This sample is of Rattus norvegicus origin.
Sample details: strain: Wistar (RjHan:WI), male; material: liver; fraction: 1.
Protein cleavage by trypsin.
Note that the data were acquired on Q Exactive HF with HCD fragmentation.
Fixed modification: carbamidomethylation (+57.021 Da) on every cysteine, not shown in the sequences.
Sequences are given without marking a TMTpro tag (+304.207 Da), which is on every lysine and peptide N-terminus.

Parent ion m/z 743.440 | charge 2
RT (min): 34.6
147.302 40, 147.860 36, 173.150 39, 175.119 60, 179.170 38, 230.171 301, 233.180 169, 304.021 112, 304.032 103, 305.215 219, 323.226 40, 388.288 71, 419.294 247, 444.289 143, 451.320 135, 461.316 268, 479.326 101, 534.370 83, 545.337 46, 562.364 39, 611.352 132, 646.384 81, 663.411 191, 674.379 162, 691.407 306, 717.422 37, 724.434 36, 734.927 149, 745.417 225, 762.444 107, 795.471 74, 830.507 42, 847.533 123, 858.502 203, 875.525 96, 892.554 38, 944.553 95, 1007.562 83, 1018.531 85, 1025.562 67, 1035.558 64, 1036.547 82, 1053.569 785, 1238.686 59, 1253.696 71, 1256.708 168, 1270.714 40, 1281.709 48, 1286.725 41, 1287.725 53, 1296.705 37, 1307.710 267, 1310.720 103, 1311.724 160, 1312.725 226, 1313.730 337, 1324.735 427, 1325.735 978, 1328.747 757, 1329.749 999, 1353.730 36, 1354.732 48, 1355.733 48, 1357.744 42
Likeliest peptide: RTEALCK (confidence 99%)
Molecular formula: C51[13C]14H114N14[15N]4O18S
Theoretical neutral mass: 1484.8630 Da
Matched intensity: 28%
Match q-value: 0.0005
Protein: Carnitine O-palmitoyltransferase 2, mitochondrial (Cpt2, P18886)
Protein positions: 79-85
Neutral mass: 1484.865 Da
Residues whose order the peaks leave open: none
Peak labels:
305.215: whole tag
451.320: y(1)
461.316: b(1)
534.370: a(2)
545.337: b(2)-NH3
562.364: b(2)
611.352: y(2)
663.411: a(3)
674.379: b(3)-NH3
691.407: b(3)
724.434: y(3)
734.927: p-NH3 2+
745.417: b(4)-NH3
762.444: b(4)
795.471: y(4)
847.533: a(5)
858.502: b(5)-NH3
875.525: b(5)
1007.562: y(6)-H2O
1018.531: b(6)-NH3
1025.562: y(6)
1035.558: b(6)